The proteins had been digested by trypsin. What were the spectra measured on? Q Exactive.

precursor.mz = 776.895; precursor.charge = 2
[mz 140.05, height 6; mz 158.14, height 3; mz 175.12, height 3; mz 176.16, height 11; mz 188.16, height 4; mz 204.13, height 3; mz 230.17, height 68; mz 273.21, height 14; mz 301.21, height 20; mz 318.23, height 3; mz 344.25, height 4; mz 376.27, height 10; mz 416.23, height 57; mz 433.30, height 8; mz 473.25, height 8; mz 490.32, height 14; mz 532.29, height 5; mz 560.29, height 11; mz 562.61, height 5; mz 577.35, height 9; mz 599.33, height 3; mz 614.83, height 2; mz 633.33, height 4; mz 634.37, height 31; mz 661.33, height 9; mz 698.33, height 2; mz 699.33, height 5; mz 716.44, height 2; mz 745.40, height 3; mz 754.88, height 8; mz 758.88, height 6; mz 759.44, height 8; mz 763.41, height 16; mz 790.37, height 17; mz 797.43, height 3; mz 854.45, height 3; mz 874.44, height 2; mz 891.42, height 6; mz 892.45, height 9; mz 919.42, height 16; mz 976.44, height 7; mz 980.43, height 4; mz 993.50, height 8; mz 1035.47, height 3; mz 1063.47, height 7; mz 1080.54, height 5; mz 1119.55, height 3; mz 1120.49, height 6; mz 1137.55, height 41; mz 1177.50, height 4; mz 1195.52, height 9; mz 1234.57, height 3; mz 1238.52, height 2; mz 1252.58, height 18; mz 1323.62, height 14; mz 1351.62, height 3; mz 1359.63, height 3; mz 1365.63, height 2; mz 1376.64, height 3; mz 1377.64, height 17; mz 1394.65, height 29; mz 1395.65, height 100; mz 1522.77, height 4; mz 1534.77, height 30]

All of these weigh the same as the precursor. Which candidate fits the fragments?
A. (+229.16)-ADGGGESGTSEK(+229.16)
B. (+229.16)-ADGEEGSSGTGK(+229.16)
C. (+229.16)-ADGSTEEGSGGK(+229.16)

Answer: C

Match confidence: 0.99
Fragment ions: 230.17 tag ion; 416.23 b_2; 1137.55 y_10; 634.37 y_5; 301.21 b_1; 1252.58 y_11; 790.37 b_6; 919.42 b_7; 763.41 y_6; 490.32 y_3; 273.21 a_1; 560.29 b_4; 376.27 y_1; 661.33 b_5; 577.35 y_4; 892.45 y_7; 993.50 y_8; 433.30 y_2; 473.25 b_3; 1063.47 b_9; 976.44 b_8; 891.42 a_7; 1120.49 b_10; 1080.54 y_9; 532.29 a_4; 1177.50 b_11; 633.33 a_5; 1035.47 a_9; 745.40 y_6-H2O; 1119.55 y_10-H2O; 1234.57 y_11-H2O; 874.44 y_7-H2O